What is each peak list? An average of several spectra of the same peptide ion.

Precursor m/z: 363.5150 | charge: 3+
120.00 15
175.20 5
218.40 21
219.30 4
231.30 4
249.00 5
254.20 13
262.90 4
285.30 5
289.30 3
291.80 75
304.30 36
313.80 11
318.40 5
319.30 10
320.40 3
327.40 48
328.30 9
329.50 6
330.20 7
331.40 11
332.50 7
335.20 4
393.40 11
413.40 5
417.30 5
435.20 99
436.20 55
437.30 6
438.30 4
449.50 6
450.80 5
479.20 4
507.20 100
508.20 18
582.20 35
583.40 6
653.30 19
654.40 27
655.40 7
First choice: HQVAAFMER (prob. 99%)
PTMs: none; Formula: C47H73N15O13S; Monoisotopic mass: 1087.5233 Da; Intensity explained: 74%; Bonds covered: 5 of 8; Order taken from the database: H1-A4
Peak assignments:
mz,ion
507.20,b5
435.20,y3
291.80,y4^2+
327.40,y5^2+
304.30,y2
582.20,y4
654.40,b6
218.40,y3^2+ or b4^2+
653.30,y5
508.20,b5 isotope
120.00,imm(F)
254.20,b5^2+
393.40,b7^2+
655.40,b6 isotope
175.20,y1
249.00,b2-17

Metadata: Organism: Escherichia coli. Fragmentation = CID. Low-resolution MS/MS; allow 0.5 m/z on fragment masses.